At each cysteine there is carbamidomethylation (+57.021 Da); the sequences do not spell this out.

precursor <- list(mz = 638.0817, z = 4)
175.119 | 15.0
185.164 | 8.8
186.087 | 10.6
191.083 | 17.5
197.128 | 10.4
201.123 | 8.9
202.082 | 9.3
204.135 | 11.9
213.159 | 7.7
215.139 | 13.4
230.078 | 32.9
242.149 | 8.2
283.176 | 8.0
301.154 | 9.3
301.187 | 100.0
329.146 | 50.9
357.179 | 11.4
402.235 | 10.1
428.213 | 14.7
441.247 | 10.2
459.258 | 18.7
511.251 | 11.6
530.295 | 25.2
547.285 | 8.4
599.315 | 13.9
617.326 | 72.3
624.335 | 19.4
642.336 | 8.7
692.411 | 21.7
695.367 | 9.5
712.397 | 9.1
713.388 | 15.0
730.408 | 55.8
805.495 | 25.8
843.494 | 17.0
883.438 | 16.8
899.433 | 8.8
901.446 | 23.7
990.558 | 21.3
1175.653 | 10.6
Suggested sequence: NDVVTIAMGLAASMGQFLLSAGTPGK
Confidence: secure
Monoisotopic mass: 2548.3029 Da
Matched intensity: 83%
Bonds covered: 15 of 25
Organism: Streptomyces rimosus
Measured neutral mass: 2548.298 Da
Order taken from the database: N1-D2, T5-A7, M8-G9, L10-M14, G15-Q16, G25-K26
Matched peaks: int GQ at 186.087; int TI-H2O at 197.128; int VT at 201.123; a2 at 202.082; y2 at 204.135; int TI at 215.139; b2 at 230.078; int GLA at 242.149; y3-H2O at 283.176; a3 at 301.154; y3 at 301.187; b3 at 329.146; y4 at 402.235; b4 at 428.213; y5-H2O at 441.247; y5 at 459.258; b5-H2O at 511.251; y6 at 530.295; y7-H2O at 599.315; y7 at 617.326; b6-H2O at 624.335; b7-H2O at 695.367; y8-H2O at 712.397; b7 at 713.388; y8 at 730.408; y9 at 843.494; b9-H2O at 883.438; b9 at 901.446; y10 at 990.558; y12 at 1175.653

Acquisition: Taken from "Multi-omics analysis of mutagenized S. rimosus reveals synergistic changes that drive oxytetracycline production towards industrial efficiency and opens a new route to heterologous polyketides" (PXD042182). Sample: Streptomyces rimosus subsp. rimosus. Enzymatic digestion was performed using trypsin. Measured on Q Exactive HF. Note that fragments of known charge are reported as if singly charged.